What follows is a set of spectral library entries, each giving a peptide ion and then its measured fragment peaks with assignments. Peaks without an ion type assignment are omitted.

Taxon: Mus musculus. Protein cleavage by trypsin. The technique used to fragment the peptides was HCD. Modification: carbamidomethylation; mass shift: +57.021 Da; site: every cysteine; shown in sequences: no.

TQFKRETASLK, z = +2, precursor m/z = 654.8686
101.071 63 immonium Q
120.081 76 immonium F
129.102 892 y1-H2O
130.087 784 y1-NH3
147.113 999 y1
202.119 75 a2
212.103 94 b2-H2O
230.114 705 b2
242.186 56 y2-H2O
260.197 304 y2
276.171 100 int. FK
347.229 207 y3
377.182 58 b3
418.266 75 y4
516.266 87 b9-H2O++
519.314 80 y5
525.273 95 b9++
540.315 98 y9++
581.813 56 b10++
645.861 120 prec-H2O++
661.378 85 b5
790.422 65 b6
804.458 114 y7
863.471 54 a7
891.468 56 b7
932.552 127 y8
934.512 237 a8
962.506 118 b8
1021.545 153 a9
1031.529 298 b9-H2O
1049.538 236 b9
1061.606 58 y9-H2O
1062.596 65 y9-NH3
1079.621 320 y9
1134.628 487 a10
1162.623 181 b10
Estimated confidence: confident

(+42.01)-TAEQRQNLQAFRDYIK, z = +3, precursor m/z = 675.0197
101.072 113 immonium Q
102.056 55 immonium E
116.071 122 a1
120.081 94 immonium F
129.103 308 y1-H2O
130.087 533 y1-NH3
136.076 136 immonium Y
144.066 132 b1
147.113 458 y1
173.093 59 int. AE-CO
197.093 243 b2-H2O
201.088 122 int. AE
215.103 49 b2
242.151 98 int. LQ
260.198 95 y2
344.146 43 b3
423.262 63 y3
490.242 41 int. AFRD
492.252 38 b8++
527.271 44 int. QRQN
628.308 91 b5
743.386 41 b12++
756.363 78 b6
791.893 59 b13-H2O++
792.387 96 b13-NH3++
800.897 999 b13++
831.943 86 y13-NH3++
840.454 117 y13++
870.409 325 b7
873.916 44 b14-NH3++
882.430 312 b14++
895.474 43 y7-NH3
896.470 66 y14-NH3++
904.975 103 y14++
912.498 280 y7
931.983 77 y15-NH3++
938.974 70 b15++
940.495 168 y15++
955.499 74 a8
983.493 95 b8
1023.533 84 y8-NH3
1040.556 167 y8
Estimated confidence: confident

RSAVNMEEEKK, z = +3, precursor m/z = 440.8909
102.056 106 immonium E
104.053 131 immonium M
129.103 999 y1-H2O
130.087 416 y1-NH3
147.113 487 y1
275.208 70 y2
287.183 88 a3
315.178 187 b3
322.667 86 y5-H2O++
386.253 94 a4
414.247 125 b4
528.290 180 b5
644.327 90 y5-H2O
Estimated confidence: confident

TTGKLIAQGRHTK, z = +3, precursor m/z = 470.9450
101.071 37 immonium Q
101.108 29 immonium K
110.072 197 immonium H
129.103 999 y1-H2O
130.087 387 y1-NH3
147.113 184 y1
175.108 150 a2
185.092 31 b2-H2O
203.103 54 b2
248.160 29 y2
299.208 49 int. GKL
399.222 39 y7++
400.255 33 int. TGKL
455.764 34 y8++
512.307 57 y9++
604.866 36 y11++
605.366 38 y11++ M+1
726.402 54 y6
780.417 36 y7-NH3
797.439 179 y7
910.523 85 y8
1023.607 44 y9
Estimated confidence: confident

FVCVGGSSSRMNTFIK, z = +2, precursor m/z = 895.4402
115.051 73 int. GG
120.081 999 immonium F
129.102 565 y1-H2O
130.086 328 y1-NH3
133.043 737 immonium C(cam)
147.113 496 y1
157.097 105 int. VG
202.082 166 int. GGS
219.149 842 a2
232.111 561 int. VC-CO
242.186 31 y2-H2O
247.144 392 b2
260.106 254 int. VC
260.197 182 y2
317.127 108 int. CVG
407.174 601 b3
407.265 75 y3
508.314 32 y4
772.367 43 y14++
1170.598 30 y10
1267.608 80 y12-NH3
1284.645 269 y12
1285.641 279 y12 M+1
1383.692 75 y13
1384.704 86 y13 M+1
1543.728 125 y14
Estimated confidence: confident